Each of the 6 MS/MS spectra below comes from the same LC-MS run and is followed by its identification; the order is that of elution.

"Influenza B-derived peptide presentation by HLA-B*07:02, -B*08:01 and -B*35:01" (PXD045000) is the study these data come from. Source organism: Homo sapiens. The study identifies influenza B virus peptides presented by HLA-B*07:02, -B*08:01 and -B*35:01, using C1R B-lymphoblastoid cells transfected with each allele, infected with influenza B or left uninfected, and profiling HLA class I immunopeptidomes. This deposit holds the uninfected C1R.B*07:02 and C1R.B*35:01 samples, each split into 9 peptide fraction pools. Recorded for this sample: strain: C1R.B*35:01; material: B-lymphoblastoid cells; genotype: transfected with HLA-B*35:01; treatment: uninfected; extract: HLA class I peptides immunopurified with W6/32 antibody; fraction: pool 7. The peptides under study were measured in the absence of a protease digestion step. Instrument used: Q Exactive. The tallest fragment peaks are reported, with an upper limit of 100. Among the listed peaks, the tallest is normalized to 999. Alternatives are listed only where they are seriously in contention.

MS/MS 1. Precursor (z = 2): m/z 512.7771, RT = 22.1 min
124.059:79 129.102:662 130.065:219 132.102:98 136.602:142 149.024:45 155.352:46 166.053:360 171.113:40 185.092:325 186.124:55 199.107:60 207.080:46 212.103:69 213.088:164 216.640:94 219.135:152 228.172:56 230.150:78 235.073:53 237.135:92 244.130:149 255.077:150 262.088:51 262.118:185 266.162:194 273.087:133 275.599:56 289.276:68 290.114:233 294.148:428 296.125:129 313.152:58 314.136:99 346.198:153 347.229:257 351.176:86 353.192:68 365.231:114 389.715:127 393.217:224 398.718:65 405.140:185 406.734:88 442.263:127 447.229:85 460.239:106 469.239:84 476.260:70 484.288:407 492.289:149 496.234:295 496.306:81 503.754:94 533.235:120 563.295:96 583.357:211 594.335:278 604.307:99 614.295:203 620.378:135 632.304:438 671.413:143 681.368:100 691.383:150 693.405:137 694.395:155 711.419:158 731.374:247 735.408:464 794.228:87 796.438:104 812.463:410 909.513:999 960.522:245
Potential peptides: {"DPTQVHKSL": "very high, 99%"}
Mods: none | Chemical formula: C44H73N13O15 | Error: +4.6 ppm | Bond coverage: 8 of 8 | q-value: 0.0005 | Precursor neutral mass: 1023.540 Da | Order not shown by the fragments: none
Peaks accounted for: 132.102 = y1, 185.092 = a2, 213.088 = b2, 219.135 = y2, 296.125 = b3-H2O, 314.136 = b3, 347.229 = y3, 353.192 = internal HKS, 365.231 = internal VHK, 406.734 = y7^2, 447.229 = b8^2, 484.288 = y4, 563.295 = internal PTQVH, 583.357 = y5, 693.405 = y6-H2O, 694.395 = y6-NH3, 711.419 = y6, 812.463 = y7, 909.513 = y8

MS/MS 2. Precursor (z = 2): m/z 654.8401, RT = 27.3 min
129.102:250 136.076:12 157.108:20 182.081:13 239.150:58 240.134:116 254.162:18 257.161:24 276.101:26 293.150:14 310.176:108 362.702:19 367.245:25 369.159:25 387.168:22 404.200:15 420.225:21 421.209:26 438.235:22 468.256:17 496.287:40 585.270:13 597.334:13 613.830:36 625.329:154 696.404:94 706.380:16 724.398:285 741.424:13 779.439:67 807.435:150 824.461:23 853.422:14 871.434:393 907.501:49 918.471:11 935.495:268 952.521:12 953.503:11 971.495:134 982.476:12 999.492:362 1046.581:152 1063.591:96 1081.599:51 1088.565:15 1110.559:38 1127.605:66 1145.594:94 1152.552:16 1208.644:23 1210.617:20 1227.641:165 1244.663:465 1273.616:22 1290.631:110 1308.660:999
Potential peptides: {"RPLEEVM(+15.99)QKY": "very high, 99%"}
Mods: oxidation on M7 | Chemical formula: C57H93N15O18S | Error: +8.6 ppm | Bond coverage: 9 of 9 | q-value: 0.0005 | Precursor neutral mass: 1307.666 Da | Order not shown by the fragments: none
Peaks accounted for: 136.076 = immonium Y, 182.081 = y1, 254.162 = b2, 293.150 = y2-NH3, 310.176 = y2, 362.702 = b6^2, 367.245 = b3, 420.225 = y3-H2O, 421.209 = y3-NH3, 438.235 = y3, 496.287 = b4, 585.270 = y4, 597.334 = a5, 625.329 = b5, 696.404 = a6, 724.398 = b6, 807.435 = b7-CH4SO, 853.422 = b7-H2O, 871.434 = b7, 935.495 = b8-CH4SO, 971.495 = a8, 999.492 = b8, 1063.591 = b9-CH4SO, 1088.565 = y9-CH4SO, 1110.559 = b9-NH3, 1152.552 = y9, 1308.660 = p

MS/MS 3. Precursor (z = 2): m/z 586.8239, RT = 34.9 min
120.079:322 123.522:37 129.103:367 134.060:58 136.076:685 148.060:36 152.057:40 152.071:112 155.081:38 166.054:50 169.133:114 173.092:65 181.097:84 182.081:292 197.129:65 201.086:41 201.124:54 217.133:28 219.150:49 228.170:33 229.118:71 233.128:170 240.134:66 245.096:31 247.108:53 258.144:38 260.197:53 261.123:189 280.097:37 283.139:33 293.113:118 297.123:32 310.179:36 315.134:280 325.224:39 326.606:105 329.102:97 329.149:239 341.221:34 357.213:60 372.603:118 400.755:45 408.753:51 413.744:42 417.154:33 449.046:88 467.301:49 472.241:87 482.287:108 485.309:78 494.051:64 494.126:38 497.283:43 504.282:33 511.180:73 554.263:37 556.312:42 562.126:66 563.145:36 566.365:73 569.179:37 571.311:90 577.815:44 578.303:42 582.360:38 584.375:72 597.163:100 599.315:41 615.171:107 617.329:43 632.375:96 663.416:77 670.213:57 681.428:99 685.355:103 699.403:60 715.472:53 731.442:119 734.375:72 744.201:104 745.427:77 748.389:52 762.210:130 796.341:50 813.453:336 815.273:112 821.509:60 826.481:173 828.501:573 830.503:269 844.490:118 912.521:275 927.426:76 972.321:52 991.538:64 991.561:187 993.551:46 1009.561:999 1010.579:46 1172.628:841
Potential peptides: {"YPVKEKVFY": "very high, 99%"}
Mods: none | Chemical formula: C59H85N11O14 | Error: +4.7 ppm | Bond coverage: 7 of 8 | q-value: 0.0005 | Precursor neutral mass: 1171.633 Da | Order not shown by the fragments: Y1-P2
Peaks accounted for: 120.079 = immonium F, 136.076 = immonium Y, 182.081 = y1, 233.128 = a2, 261.123 = b2, 325.224 = internal PVK, 329.149 = y2, 357.213 = internal VKE, 413.744 = b7-H2O^2, 485.309 = internal VKEK, 504.282 = internal EKVF, 556.312 = y4, 577.815 = p-H2O^2, 578.303 = p-NH3^2, 582.360 = internal PVKEK, 599.315 = b5-H2O, 617.329 = b5, 681.428 = internal PVKEKV, 685.355 = y5, 745.427 = b6, 813.453 = y6, 826.481 = b7-H2O, 844.490 = b7, 912.521 = y7, 991.561 = b8, 1172.628 = p

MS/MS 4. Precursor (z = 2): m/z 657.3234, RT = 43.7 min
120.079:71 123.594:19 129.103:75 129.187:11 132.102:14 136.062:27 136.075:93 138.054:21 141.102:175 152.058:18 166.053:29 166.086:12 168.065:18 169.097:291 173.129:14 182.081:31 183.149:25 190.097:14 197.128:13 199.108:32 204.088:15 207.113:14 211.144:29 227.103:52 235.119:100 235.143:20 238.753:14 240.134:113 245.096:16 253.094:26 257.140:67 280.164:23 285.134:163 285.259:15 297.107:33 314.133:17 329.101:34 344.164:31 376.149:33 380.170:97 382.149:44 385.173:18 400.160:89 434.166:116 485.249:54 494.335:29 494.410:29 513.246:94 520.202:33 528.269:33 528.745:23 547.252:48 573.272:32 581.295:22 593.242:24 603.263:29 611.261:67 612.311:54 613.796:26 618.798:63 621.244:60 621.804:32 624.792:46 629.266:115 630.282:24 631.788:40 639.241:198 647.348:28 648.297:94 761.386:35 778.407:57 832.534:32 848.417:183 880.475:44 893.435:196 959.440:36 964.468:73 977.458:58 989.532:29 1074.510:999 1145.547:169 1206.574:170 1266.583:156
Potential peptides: {"APAPESITLHDY": "very high, 99%"}
Mods: none | Chemical formula: C59H88N14O20 | Error: +1.8 ppm | Bond coverage: 11 of 11 | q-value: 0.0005 | Precursor neutral mass: 1312.632 Da | Order not shown by the fragments: none
Peaks accounted for: 136.075 = immonium Y, 141.102 = a2, 169.097 = b2, 182.081 = y1, 199.108 = internal PE-CO, 227.103 = internal PE, 240.134 = b3, 253.094 = internal HD, 297.107 = y2, 314.133 = internal PES, 385.173 = internal APES, 434.166 = y3, 528.269 = internal PESIT, 528.745 = y9-H2O^2, 547.252 = y4, 573.272 = y10^2, 621.804 = y11^2, 630.282 = y5-H2O, 648.297 = y5, 761.386 = y6, 848.417 = y7, 880.475 = b9, 959.440 = y8-H2O, 977.458 = y8, 1074.510 = y9, 1145.547 = y10

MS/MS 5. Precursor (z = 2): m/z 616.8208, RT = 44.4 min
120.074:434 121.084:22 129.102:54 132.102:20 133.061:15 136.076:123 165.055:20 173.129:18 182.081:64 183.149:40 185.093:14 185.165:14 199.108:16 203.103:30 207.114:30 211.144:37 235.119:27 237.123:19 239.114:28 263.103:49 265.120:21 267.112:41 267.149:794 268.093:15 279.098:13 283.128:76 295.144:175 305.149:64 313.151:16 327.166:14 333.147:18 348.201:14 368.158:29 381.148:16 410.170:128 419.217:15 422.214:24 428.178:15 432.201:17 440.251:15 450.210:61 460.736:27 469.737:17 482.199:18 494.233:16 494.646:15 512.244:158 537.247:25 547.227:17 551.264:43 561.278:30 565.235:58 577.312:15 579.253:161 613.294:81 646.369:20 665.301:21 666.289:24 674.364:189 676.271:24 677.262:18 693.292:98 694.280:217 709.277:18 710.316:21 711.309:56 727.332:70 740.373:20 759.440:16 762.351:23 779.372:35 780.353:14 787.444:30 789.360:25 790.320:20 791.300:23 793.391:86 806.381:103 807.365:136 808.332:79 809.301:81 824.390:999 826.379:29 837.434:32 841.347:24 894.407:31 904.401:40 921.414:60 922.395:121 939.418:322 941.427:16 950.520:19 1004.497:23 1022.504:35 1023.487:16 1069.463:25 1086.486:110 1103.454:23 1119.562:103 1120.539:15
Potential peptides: {"LPTQPHLYTY": "high, 90%"}
Mods: none | Chemical formula: C59H85N13O16 | Error: +2.7 ppm | Bond coverage: 7 of 9 | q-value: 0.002 | Precursor neutral mass: 1231.627 Da | Order not shown by the fragments: T3-Q4, P5-H6
Peaks accounted for: 136.076 = immonium Y, 182.081 = y1, 183.149 = a2, 211.144 = b2, 265.120 = y2-H2O, 283.128 = y2, 428.178 = y3-H2O, 440.251 = b4, 551.264 = y9-H2O^2, 646.369 = a6, 674.364 = b6, 787.444 = b7, 793.391 = y6, 950.520 = b8, 1004.497 = y8-H2O, 1022.504 = y8, 1119.562 = y9
Likely interfering peptide: FFDPNTHENL/2 at m/z 617.28, with 132.102 = y1, 295.144 = b2, 410.170 = b3, 512.244 = y4, 613.294 = y5, 824.390 = y7, 939.418 = y8, 1086.486 = y9

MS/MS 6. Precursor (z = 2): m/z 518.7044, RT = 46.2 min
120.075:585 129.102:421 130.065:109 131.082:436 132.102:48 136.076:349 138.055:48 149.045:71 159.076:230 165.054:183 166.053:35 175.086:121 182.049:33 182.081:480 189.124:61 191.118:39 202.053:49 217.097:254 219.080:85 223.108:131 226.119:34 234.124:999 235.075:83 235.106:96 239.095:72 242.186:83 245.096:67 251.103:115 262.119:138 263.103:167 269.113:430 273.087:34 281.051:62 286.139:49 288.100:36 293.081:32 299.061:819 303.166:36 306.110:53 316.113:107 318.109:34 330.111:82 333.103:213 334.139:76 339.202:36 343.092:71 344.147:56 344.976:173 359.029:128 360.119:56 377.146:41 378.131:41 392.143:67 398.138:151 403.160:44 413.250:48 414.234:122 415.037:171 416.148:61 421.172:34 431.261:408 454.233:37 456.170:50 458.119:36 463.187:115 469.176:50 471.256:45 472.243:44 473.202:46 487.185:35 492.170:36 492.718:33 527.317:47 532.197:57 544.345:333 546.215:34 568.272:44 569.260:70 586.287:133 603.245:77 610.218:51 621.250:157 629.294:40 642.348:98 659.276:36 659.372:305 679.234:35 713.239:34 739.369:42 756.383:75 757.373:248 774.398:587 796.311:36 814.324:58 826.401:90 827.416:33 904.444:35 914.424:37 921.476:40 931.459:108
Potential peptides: {"SAFDEAM(+15.99)SY": "very high, 99%"}
Mods: oxidation on M7 | Chemical formula: C44H61N9O18S | Error: +8.4 ppm | Bond coverage: 6 of 8 | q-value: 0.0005 | Precursor neutral mass: 1035.394 Da | Order not shown by the fragments: S1-A2, F3-D4
Peaks accounted for: 131.082 = a2, 136.076 = immonium Y, 159.076 = b2, 182.081 = y1, 251.103 = y2-H2O, 269.113 = y2, 288.100 = internal AM(+15.99)S-H2O, 306.110 = internal AM(+15.99)S, 316.113 = internal DEA, 334.139 = internal AFD, 392.143 = internal FDE, 398.138 = y3-H2O, 403.160 = b4-H2O, 416.148 = y3, 421.172 = b4, 469.176 = y4-H2O, 487.185 = y4, 532.197 = b5-H2O, 603.245 = b6-H2O, 621.250 = b6, 713.239 = y6-H2O, 814.324 = y7-CH4SO
Likely interfering peptide: NFDDIKNGL/2 at m/z 518.26, with 132.102 = y1, 189.124 = y2, 262.119 = b2, 303.166 = y3, 377.146 = b3, 431.261 = y4, 492.170 = b4, 544.345 = y5, 659.372 = y6, 774.398 = y7